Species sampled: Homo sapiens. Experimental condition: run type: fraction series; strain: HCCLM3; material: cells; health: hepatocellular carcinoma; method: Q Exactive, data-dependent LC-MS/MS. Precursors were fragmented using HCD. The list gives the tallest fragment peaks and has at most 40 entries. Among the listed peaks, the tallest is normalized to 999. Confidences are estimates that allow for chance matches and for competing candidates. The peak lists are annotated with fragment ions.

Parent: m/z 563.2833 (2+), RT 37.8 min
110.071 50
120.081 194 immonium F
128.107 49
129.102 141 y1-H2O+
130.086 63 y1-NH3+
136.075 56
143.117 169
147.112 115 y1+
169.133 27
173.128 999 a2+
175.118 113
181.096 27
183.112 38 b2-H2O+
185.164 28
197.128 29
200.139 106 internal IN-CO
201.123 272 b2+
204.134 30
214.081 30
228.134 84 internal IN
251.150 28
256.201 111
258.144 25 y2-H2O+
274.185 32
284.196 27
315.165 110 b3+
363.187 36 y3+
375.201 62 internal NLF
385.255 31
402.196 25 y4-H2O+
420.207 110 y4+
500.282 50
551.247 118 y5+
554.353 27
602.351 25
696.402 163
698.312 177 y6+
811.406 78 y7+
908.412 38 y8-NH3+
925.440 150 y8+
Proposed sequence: SINLFMGSEK [very high, 99%]
Cleavages seen: 7 of 9
Protein's organism: Homo sapiens
Neutral mass: 1124.552 Da
Residues the ladder does not order: S1-I2, S8-E9